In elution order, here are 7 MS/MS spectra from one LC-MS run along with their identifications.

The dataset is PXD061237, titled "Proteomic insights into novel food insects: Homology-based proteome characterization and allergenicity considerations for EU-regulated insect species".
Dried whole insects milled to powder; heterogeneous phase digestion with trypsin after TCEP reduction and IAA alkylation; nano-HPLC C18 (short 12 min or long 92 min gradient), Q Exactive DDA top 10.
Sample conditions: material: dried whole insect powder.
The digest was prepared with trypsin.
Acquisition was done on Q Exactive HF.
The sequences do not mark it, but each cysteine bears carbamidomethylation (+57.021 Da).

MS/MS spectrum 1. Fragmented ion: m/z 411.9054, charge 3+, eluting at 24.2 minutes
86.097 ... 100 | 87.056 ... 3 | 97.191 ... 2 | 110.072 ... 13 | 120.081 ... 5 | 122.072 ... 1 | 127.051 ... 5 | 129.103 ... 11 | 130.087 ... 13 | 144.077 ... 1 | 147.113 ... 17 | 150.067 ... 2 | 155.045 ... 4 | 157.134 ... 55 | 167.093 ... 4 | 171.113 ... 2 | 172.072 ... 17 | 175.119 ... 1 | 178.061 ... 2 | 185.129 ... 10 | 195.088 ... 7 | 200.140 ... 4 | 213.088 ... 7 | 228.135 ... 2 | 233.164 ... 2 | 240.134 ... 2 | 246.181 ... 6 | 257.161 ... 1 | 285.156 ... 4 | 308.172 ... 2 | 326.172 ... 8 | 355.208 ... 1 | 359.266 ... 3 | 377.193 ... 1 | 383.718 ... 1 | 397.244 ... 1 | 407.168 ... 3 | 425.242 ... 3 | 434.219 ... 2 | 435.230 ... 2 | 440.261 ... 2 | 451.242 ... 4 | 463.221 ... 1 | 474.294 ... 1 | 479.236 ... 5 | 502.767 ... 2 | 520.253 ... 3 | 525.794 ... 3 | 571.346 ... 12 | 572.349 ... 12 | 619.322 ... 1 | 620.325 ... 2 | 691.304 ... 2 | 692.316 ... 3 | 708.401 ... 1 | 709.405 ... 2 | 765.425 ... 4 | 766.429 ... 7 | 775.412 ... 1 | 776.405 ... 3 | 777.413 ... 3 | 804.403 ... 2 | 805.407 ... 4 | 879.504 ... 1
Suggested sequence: ALGNIGHPDIVK
Conf.: almost certain, 99%
Mass error: +5.4 ppm
Marked peaks:
- 86.10: immonium L/I
- 87.06: immonium N
- 110.07: immonium H
- 129.10: y1-18
- 130.09: y1-17
- 144.08: int(GN-28)
- 147.11: y1
- 157.13: a2
- 167.09: int(GH-28)
- 171.11: int(LG)
- 172.07: int(GN)
- 185.13: b2
- 195.09: int(GH)
- 200.14: int(NI-28)
- 213.09: int(PD)
- 228.14: int(NI)
- 246.18: y2
- 285.16: int(LGN)
- 308.17: int(IGH)
- 326.17: int(PDI)
- 359.27: y3
- 407.17: int(GHPD)
- 425.24: int(PDIV)
- 474.29: y4
- 571.35: y5
- 708.40: y6
- 765.43: y7

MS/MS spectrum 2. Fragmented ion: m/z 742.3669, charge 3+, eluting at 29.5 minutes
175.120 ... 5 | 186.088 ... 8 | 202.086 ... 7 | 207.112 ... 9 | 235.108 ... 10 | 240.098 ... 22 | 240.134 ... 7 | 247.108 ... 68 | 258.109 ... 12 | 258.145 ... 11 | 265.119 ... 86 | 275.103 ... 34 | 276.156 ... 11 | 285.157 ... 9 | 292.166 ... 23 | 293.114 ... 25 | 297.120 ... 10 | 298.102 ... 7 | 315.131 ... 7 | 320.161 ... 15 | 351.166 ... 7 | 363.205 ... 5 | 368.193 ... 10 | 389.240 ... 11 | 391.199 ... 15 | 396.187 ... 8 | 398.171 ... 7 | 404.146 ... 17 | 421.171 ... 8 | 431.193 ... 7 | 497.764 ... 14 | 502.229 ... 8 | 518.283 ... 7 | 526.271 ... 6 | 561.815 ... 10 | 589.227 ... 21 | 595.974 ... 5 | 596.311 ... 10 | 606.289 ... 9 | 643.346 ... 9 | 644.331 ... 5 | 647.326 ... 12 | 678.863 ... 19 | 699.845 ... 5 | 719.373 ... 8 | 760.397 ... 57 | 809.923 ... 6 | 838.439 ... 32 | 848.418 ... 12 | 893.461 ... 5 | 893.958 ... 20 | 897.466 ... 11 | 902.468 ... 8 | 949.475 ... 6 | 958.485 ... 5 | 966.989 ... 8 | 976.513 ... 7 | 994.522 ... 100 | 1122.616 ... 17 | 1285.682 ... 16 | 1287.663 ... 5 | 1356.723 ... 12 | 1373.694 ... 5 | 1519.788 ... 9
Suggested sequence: EYEQGVYAYKPHIEELEK
Conf.: almost certain, 99%
Mass error: +4.5 ppm
Marked peaks:
- 186.09: int(QG)
- 207.11: int(YA-28)
- 235.11: int(YA)
- 240.10: int(EQ-18)
- 258.11: int(EQ)
- 258.15: y2-18
- 265.12: a2
- 275.10: b2-18
- 276.16: y2
- 285.16: int(QGV)
- 292.17: int(YK)
- 293.11: b2
- 297.12: int(EQG-18)
- 315.13: int(EQG)
- 320.16: int(GVY)
- 363.21: int(AYK)
- 389.24: y3
- 391.20: int(GVYA)
- 398.17: int(YAY)
- 404.15: b3-18
- 421.17: int(YEQ)
- 497.76: y8^2
- 518.28: y4
- 526.27: int(YAYK)
- 561.82: y9^2
- 589.23: b5-18
- 606.29: int(PHIEE)
- 643.35: y10^2
- 647.33: y5
- 678.86: y11^2
- 719.37: int(PHIEEL)
- 809.92: y13^2
- 838.44: y14^2
- 893.46: y15-18^2
- 893.96: y15-17^2
- 897.47: y7
- 902.47: y15^2
- 958.49: y16-17^2
- 966.99: y16^2
- 976.51: y8-18
- 994.52: y8
- 1122.62: y9
- 1285.68: y10
- 1356.72: y11
- 1519.79: y12

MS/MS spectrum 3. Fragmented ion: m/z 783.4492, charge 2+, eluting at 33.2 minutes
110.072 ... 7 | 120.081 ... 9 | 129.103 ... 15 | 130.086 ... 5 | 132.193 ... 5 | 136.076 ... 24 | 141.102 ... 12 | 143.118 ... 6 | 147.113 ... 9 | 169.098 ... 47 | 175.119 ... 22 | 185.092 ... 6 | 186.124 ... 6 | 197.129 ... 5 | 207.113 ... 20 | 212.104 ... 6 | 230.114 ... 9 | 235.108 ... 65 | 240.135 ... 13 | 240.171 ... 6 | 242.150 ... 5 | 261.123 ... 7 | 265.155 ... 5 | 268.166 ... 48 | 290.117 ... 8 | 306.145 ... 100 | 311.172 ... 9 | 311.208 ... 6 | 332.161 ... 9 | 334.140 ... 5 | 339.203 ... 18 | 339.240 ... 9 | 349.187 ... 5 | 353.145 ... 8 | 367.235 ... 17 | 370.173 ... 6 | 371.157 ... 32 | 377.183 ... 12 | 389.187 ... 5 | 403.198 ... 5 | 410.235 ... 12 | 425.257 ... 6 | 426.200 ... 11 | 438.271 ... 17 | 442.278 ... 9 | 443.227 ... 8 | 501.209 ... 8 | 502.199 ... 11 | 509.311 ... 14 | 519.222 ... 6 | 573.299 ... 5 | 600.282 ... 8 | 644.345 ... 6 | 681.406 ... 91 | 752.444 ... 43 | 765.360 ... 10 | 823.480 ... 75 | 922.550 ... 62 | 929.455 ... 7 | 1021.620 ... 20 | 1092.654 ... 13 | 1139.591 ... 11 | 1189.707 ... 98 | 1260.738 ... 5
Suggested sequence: AYAAPAVVAAPAAPAVR
Conf.: almost certain, 99%
Mass error: +7.2 ppm
Marked peaks:
- 136.08: immonium Y
- 141.10: int(AP-28)
- 169.10: int(AP)
- 175.12: y1
- 207.11: a2
- 235.11: b2
- 240.14: int(AAP)
- 242.15: int(VAA)
- 268.17: int(PAV)
- 306.15: b3
- 311.17: int(AAPA)
- 339.20: int(APAV)
- 349.19: a4
- 367.24: int(PAVV)
- 377.18: b4
- 403.20: int(YAAP)
- 438.27: int(PAVVA)
- 442.28: y4
- 509.31: int(PAVVAA)
- 644.35: b7
- 681.41: y7
- 752.44: y8
- 823.48: y9
- 922.55: y10
- 1021.62: y11
- 1092.65: y12
- 1189.71: y13
- 1260.74: y14

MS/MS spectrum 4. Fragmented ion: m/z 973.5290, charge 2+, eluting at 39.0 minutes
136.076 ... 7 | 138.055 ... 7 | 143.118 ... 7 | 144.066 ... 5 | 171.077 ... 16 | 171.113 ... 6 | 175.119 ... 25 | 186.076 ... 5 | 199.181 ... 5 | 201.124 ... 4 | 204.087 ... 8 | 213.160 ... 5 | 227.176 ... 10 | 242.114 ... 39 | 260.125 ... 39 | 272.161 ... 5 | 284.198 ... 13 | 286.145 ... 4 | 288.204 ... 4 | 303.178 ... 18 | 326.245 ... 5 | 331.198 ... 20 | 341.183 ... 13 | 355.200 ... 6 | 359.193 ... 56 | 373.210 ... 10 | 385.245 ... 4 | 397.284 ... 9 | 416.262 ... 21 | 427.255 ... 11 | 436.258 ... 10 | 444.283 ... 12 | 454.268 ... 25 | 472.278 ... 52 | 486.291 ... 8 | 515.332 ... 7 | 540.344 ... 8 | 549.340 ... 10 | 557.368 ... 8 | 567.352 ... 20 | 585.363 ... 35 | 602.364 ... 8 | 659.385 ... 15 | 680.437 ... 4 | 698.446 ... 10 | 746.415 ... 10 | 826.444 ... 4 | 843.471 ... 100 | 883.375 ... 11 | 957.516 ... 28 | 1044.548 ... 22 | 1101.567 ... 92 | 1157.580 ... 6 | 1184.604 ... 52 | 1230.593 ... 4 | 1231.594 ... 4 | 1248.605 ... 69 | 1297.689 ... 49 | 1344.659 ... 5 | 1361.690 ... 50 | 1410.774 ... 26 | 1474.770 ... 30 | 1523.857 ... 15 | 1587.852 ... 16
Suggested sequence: STAVLLIM[Oxidation]GSNPSGSVLQR
Conf.: almost certain, 99%
Mass error: +6.8 ppm
Marked peaks:
- 143.12: int(AV-28)
- 171.08: b2-18
- 171.11: int(AV)
- 175.12: y1
- 199.18: int(LL-28)
- 213.16: int(VL)
- 227.18: int(LL)
- 242.11: b3-18
- 260.13: b3
- 272.16: int(TAV)
- 284.20: int(AVL)
- 303.18: y2
- 326.25: int(VLL)
- 331.20: a4
- 341.18: b4-18
- 359.19: b4
- 385.25: int(TAVL)
- 397.28: int(AVLL)
- 416.26: y3
- 444.28: a5
- 454.27: b5-18
- 472.28: b5
- 515.33: y4
- 557.37: a6
- 567.35: b6-18
- 585.36: b6
- 602.36: y5
- 659.39: y6
- 680.44: b7-18
- 698.45: b7
- 746.42: y7
- 826.44: y8-17
- 843.47: y8
- 957.52: y9
- 1044.55: y10
- 1101.57: y11
- 1184.60: y12-64
- 1230.59: y12-18
- 1231.59: y12-18 isotope
- 1248.61: y12
- 1297.69: y13-64
- 1361.69: y13
- 1410.77: y14-64
- 1474.77: y14
- 1523.86: y15-64
- 1587.85: y15

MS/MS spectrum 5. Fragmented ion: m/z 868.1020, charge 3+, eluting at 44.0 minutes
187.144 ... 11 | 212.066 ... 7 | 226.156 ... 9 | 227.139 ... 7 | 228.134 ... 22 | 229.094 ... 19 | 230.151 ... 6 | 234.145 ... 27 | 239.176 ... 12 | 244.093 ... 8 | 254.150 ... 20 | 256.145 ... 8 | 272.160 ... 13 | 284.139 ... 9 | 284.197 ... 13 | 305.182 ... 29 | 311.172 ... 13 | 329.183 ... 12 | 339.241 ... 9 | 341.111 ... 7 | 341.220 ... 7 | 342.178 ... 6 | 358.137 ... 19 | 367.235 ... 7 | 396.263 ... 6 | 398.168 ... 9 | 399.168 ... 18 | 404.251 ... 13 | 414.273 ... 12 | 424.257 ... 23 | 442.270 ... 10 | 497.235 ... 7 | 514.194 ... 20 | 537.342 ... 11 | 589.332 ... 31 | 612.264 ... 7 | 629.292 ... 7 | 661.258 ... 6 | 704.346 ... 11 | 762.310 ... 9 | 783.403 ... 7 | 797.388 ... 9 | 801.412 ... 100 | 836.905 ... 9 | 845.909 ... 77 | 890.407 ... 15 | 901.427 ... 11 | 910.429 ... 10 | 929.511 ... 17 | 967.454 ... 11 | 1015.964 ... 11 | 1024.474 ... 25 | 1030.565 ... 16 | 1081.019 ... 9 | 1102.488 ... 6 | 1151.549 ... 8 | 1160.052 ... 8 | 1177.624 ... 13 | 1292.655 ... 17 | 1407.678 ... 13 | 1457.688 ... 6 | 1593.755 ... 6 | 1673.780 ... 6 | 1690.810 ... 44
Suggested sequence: GLLGTINNEPWDDFTKPDGQVASK
Conf.: almost certain, 99%
Mass error: +5.0 ppm
Marked peaks:
- 226.16: int(KP)
- 228.13: int(IN)
- 229.09: int(NN)
- 230.15: int(TK)
- 234.15: y2
- 244.09: int(NE)
- 254.15: int(LGT-18)
- 256.15: int(PW-28)
- 272.16: int(LGT)
- 284.14: int(PW)
- 284.20: b3
- 305.18: y3
- 311.17: int(TIN-18)
- 329.18: int(TIN)
- 341.22: b4
- 342.18: int(INN)
- 358.14: int(NNE)
- 398.17: int(PDGQ)
- 399.17: int(PWD)
- 404.25: y4
- 414.27: a5
- 424.26: b5-18
- 442.27: b5
- 497.24: int(PDGQV)
- 514.19: int(PWDD)
- 537.34: b6-18
- 589.33: y6
- 661.26: int(PWDDF)
- 762.31: int(PWDDFT)
- 783.40: y8-18
- 797.39: y14^2
- 801.41: y8
- 836.91: y15-18^2
- 845.91: y15^2
- 910.43: y16^2
- 929.51: y9
- 967.45: y17^2
- 1015.96: y18-17^2
- 1024.47: y18^2
- 1030.57: y10
- 1081.02: y19^2
- 1151.55: y21-17^2
- 1160.05: y21^2
- 1177.62: y11
- 1292.66: y12
- 1407.68: y13
- 1593.76: y14
- 1673.78: b15
- 1690.81: y15

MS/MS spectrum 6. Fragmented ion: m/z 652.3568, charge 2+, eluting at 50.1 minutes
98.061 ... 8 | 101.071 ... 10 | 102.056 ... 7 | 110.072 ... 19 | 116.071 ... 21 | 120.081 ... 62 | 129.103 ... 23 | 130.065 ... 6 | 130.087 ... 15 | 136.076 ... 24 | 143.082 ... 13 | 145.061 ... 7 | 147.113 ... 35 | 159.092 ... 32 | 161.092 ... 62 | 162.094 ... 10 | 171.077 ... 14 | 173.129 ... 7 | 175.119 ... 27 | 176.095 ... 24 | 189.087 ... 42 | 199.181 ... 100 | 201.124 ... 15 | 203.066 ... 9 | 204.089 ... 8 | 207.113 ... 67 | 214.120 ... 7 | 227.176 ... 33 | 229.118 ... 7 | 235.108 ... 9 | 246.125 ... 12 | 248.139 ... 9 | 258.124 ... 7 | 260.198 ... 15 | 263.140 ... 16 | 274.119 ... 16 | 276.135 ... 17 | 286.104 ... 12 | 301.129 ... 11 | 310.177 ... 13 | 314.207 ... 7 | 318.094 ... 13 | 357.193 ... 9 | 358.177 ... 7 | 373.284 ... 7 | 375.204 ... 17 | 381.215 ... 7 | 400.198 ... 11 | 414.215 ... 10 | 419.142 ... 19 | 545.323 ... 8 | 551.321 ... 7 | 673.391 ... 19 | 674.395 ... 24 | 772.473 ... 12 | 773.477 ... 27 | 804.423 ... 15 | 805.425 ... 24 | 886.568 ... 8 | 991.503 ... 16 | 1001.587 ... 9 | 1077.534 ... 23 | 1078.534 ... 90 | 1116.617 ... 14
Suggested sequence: IISWMQAWIR
Conf.: almost certain, 99%
Mass error: +6.4 ppm
Marked peaks:
- 101.07: immonium Q
- 159.09: immonium W
- 175.12: y1
- 199.18: a2
- 227.18: b2
- 314.21: b3
- 545.32: y4
- 804.42: y6
- 1077.53: y8

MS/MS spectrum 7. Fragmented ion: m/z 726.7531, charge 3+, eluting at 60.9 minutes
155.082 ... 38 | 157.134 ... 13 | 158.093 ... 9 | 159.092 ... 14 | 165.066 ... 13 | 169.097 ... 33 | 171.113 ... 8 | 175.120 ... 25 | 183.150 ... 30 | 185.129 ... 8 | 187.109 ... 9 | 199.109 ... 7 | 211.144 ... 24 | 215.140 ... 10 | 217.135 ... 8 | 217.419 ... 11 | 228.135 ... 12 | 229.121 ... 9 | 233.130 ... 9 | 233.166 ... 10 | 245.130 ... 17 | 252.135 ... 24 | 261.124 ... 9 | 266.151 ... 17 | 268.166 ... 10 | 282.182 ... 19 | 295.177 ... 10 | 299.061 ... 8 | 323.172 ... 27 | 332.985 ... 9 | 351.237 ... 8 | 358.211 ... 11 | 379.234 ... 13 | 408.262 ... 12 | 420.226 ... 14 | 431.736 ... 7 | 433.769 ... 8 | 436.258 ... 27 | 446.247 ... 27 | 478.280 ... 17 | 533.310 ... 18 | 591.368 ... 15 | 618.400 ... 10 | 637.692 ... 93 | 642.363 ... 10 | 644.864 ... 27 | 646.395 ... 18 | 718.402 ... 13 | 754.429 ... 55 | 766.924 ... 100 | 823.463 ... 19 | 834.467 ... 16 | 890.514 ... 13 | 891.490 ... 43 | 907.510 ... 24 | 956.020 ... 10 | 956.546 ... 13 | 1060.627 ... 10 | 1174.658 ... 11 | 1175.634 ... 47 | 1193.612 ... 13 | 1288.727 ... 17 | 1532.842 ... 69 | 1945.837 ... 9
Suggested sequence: LPGPPALPFIGNLHYLFGVR
Conf.: almost certain, 99%
Mass error: +10.3 ppm
Marked peaks:
- 155.08: int(PG)
- 157.13: int(AL-28)
- 158.09: y1-17
- 169.10: int(PA)
- 171.11: int(IG)
- 175.12: y1
- 183.15: a2
- 185.13: int(AL)
- 211.14: b2
- 217.14: int(PF-28)
- 228.14: int(NL)
- 245.13: int(PF)
- 252.14: int(PGP)
- 266.15: int(PPA)
- 268.17: b3
- 282.18: int(PAL)
- 323.17: int(GPPA)
- 358.21: int(LPF)
- 379.23: int(PPAL)
- 420.23: int(PGPPA)
- 446.25: y7^2
- 478.28: y4
- 533.31: b6
- 591.37: y5
- 618.40: a7
- 637.69: y17^3
- 642.36: int(PFIGNL)
- 644.86: y11^2
- 646.40: b7
- 718.40: y12^2
- 754.43: y6
- 766.92: y13^2
- 823.46: y14^2
- 890.51: b9
- 891.49: y7
- 907.51: y16^2
- 1060.63: b11
- 1174.66: b12
- 1175.63: y10
- 1288.73: y11
- 1532.84: y13